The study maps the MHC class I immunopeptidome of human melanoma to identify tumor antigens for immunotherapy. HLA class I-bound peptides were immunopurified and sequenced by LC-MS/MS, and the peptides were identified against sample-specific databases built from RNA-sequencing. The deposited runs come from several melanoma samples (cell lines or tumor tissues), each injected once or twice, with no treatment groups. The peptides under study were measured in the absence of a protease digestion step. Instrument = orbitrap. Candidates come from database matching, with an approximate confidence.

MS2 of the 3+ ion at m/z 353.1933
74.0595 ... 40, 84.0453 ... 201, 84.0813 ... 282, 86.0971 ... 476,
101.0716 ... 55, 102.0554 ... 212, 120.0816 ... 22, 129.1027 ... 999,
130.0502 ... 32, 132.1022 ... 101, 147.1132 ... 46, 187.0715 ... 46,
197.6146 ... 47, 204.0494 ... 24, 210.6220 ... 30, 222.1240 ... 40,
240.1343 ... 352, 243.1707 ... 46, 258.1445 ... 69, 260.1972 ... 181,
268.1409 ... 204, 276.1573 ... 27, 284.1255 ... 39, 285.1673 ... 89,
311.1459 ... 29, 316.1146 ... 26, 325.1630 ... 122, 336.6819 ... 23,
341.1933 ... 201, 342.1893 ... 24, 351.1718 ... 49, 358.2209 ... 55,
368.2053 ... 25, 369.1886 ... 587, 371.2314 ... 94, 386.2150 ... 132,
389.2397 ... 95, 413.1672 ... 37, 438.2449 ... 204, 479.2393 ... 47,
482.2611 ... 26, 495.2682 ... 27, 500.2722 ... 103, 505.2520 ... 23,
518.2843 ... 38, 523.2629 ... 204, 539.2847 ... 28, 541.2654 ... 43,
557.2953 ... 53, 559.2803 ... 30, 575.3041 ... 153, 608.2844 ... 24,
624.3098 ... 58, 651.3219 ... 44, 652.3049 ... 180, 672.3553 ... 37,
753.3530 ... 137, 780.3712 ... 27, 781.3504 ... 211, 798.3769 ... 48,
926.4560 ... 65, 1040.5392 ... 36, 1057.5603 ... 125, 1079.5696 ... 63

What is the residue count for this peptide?
A total of 9 residues.

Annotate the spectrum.
* 74.0595 = T immonium
* 84.0453 = E-H2O immonium
* 84.0813 = K-NH3 immonium
* 86.0971 = L/I immonium
* 101.0716 = a1
* 102.0554 = E immonium
* 132.1022 = y1
* 187.0715 = internal-GE
* 240.1343 = internal-EK-H2O
* 243.1707 = y2-NH3
* 258.1445 = internal-EK
* 260.1972 = y2
* 268.1409 = b2-NH3
* 284.1255 = internal-PGE
* 285.1673 = b2
* 316.1146 = internal-GEE
* 336.6819 = y6(2+)
* 358.2209 = a3
* 368.2053 = b3-H2O
* 369.1886 = b3-NH3
* 371.2314 = y3-H2O
* 386.2150 = b3
* 389.2397 = y3
* 413.1672 = internal-PGEE
* 500.2722 = y4-H2O
* 518.2843 = y4
* 523.2629 = b5-NH3
* 541.2654 = internal-PGEEK
* 557.2953 = y5-H2O
* 575.3041 = y5
* 651.3219 = b6-H2O
* 652.3049 = b6-NH3
* 672.3553 = y6
* 780.3712 = b7-H2O
* 781.3504 = b7-NH3
* 798.3769 = b7
* 1057.5603 = prec

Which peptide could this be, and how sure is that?
QRTPGEEKI
Confidence in the match: 0.99
Other contenders: none

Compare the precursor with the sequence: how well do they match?
The calculated value is m/z 353.1927, and the resulting error is +1.6 ppm.

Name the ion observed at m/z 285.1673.
The identity of the m/z 285.1673 peak is b2: the first 2 residues (QR), charge 1+.

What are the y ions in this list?
y1, y2, y3, y4, y5 and y6.